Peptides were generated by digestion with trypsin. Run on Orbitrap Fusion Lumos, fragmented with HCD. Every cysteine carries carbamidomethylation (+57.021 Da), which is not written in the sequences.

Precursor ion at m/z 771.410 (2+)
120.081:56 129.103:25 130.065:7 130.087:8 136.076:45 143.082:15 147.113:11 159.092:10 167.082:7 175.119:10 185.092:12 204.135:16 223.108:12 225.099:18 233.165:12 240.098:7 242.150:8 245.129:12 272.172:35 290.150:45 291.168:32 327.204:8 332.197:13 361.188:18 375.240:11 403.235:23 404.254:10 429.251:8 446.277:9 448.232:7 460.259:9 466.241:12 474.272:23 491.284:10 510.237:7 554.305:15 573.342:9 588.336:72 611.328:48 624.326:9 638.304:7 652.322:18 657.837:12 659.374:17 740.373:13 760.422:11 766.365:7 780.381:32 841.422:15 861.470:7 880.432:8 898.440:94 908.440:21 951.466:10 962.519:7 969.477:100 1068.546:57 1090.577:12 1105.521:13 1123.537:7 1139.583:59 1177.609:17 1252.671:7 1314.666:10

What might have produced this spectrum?
AAFIAVAGTEGPGQPR
ID confidence: almost certain, 99%
Alternative assignments: none

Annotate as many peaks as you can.
120.081 imm F | 143.082 b2 | 175.119 y1 | 242.150 int(AVA) | 272.172 y2 | 290.150 b3 | 332.197 int(AFI) | 375.240 a4 | 403.235 b4 | 446.277 a5 | 474.272 b5 | 554.305 y5 | 573.342 b6 | 611.328 y6 | 740.373 y7 | 841.422 y8 | 880.432 y9-H2O | 898.440 y9 | 951.466 y10-H2O | 969.477 y10 | 1068.546 y11 | 1139.583 y12 | 1252.671 y13